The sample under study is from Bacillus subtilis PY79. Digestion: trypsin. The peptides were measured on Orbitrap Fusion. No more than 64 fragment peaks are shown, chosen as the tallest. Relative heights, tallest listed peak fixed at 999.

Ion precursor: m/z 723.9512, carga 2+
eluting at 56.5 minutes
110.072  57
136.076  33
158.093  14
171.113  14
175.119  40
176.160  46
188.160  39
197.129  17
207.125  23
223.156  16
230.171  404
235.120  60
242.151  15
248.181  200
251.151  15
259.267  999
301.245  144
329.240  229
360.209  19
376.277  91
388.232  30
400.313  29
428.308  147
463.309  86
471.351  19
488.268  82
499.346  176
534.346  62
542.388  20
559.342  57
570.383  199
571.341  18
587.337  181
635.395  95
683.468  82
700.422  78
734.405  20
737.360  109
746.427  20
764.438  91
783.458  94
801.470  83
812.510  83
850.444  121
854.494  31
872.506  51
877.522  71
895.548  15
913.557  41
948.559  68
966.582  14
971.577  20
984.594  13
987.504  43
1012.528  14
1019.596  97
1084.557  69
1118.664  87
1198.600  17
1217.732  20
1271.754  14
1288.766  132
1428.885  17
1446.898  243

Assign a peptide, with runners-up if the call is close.
  [+229.1629]-VVAAIETASK[+229.1629] - confident, 99%

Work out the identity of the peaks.
230.17 intact tag, 1446.90 p, 329.24 b1, 570.38 b4, 499.35 b3, 428.31 b2, 301.25 a1, 1019.60 y8, 635.40 y4, 376.28 y1, 764.44 y5, 1118.66 y9, 463.31 y2, 812.51 b6, 683.47 b5, 877.52 y6, 948.56 y7, 534.35 y3, 913.56 b7, 400.31 a2, 746.43 y5-H2O, 542.39 a4, 471.35 a3, 895.55 b7-H2O, 242.15 VAA internal, 966.58 b8-H2O, 984.59 b8

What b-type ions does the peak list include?
b1, b2, b3, b4, b5, b6, b7 and b8.

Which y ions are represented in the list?
y1, y2, y3, y4, y5, y6, y7, y8 and y9.